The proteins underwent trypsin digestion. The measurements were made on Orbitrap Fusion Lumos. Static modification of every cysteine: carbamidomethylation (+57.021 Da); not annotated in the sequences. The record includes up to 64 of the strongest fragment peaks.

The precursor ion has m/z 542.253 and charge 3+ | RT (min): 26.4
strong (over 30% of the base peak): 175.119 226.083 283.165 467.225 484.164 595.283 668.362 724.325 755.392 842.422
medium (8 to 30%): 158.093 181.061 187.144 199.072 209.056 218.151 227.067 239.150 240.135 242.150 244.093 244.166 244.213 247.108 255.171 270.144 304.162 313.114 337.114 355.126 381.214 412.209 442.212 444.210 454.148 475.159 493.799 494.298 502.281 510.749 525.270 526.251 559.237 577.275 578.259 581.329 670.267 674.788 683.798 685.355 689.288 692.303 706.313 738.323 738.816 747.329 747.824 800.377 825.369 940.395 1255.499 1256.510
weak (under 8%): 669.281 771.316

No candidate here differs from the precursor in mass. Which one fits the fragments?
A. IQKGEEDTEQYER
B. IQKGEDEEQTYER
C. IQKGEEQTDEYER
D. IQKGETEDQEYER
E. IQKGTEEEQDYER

Option A.

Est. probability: 99%
Fragment ions: y_1 175.119; y_2 304.162; y_3 467.225; y_4 595.283; y_5 724.325; y_6 825.369; y_7 940.395; y_10 1255.499; y_11++ 692.303; b_2 242.150; b_6 685.355; b_7 800.377; y_1-NH3 158.093; y_4-H2O 577.275; y_4-NH3 578.259; y_5-H2O 706.313; y_11-NH3++ 683.798; y_12-H2O++ 747.329; y_12-NH3++ 747.824; b_5-NH3++ 270.144; b_8-H2O++ 442.212; int. KGEE 444.210; y_10 13C 1256.510